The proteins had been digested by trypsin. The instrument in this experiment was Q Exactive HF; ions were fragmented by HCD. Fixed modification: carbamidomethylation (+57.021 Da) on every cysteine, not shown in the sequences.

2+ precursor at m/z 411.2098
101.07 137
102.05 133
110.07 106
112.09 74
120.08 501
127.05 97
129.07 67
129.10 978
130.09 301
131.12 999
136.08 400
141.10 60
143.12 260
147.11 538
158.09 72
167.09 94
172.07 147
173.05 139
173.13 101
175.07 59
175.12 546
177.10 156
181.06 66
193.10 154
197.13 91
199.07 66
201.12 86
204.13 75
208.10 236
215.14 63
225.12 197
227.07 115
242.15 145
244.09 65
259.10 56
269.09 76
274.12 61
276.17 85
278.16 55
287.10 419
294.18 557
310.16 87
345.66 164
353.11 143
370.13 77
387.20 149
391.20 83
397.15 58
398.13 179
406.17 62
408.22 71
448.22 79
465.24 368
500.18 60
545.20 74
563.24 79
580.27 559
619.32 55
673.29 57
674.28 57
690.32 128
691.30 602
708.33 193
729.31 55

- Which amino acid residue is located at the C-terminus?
  K, lysine.

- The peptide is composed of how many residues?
  Peptide length = 7 residues.

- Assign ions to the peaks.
  147.11 is y1 +K; 294.18 is y2 +F; 408.22 is y3 +N; 465.24 is y4 +G; 580.27 is y5 +D; 708.33 is y6 +Q; 242.15 is b2 +LQ; 129.10 is y1-H2O; 130.09 is y1-NH3; 276.17 is y2-H2O; 391.20 is y3-NH3; 448.22 is y4-NH3; 563.24 is y5-NH3; 690.32 is y6-H2O; 691.30 is y6-NH3; 345.66 is y6-H2O²⁺; 225.12 is b2-NH3; 287.10 is DGN internal; 101.07 is immonium Q; 120.08 is immonium F

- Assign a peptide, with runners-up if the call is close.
  LQDGNFK, very strong, 99%

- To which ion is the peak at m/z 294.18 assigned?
  Ion: y2. m/z: 294.18. Corresponds to the last 2 residues (FK), charge 1+.